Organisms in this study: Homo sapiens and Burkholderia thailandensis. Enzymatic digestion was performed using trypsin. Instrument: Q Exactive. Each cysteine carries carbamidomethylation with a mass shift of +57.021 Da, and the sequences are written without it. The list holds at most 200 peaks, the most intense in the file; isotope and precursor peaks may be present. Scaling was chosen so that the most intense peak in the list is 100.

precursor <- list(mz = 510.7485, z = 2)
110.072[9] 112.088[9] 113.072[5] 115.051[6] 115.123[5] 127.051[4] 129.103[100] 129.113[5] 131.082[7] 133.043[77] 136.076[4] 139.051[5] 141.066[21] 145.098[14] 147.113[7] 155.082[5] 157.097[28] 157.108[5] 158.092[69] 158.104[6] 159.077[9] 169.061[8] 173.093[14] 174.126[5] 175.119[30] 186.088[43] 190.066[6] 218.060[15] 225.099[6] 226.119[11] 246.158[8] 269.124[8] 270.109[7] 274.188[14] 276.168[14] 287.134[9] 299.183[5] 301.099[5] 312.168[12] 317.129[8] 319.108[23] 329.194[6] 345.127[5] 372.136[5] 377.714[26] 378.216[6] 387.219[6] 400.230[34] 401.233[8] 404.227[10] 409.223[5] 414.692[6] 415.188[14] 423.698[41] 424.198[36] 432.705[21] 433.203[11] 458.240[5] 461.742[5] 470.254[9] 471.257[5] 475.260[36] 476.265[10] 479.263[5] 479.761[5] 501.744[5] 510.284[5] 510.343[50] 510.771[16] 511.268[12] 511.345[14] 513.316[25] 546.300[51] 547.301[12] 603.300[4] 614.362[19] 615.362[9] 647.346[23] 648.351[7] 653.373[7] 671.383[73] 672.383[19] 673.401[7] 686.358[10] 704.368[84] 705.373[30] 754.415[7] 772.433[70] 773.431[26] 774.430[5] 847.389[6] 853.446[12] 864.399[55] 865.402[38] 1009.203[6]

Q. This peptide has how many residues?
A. It contains 10 residues.

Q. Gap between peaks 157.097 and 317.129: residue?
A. With a residue mass of 160.031, cysteine (C) with carbamidomethylation matches the gap of 160.032.

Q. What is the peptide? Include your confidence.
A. GVCGTAAQTR (very strong)

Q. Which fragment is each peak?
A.
y1	175.119
y2	276.168
y3	404.227
y4	475.260
y5	546.300
y6	647.346
y7	704.368
y8	864.399
y8(2+)	432.705
b2	157.097
b3	317.129
y1-18	157.108
y1-17	158.092
y4-17	458.240
y7-18	686.358
y8-18(2+)	423.698
a2	129.103
precursor-18(2+)	501.744
internal GT-28	131.082
internal GT-18	141.066
internal TA-28	145.098
internal TA-18	155.082
internal GT	159.077
internal TA	173.093
internal CG-28	190.066
internal CG	218.060
internal CGT-18	301.099
internal CGT	319.108
R-17 immonium	112.088
R immonium	129.113
C(cam) immonium	133.043
y8-18(2+) iso1	424.198
y8(2+) iso1	433.203
y4 iso1	476.265
y5 iso1	547.301
y6 iso1	648.351
y7 iso1	705.373
y8 iso1	865.402

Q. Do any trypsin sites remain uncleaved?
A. It has none.

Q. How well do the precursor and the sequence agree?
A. theoretical_mz=510.7482; error=+0.6 ppm.

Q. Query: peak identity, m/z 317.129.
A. It is b3 at m/z 317.129: the first 3 residues (GVC), charge 1+.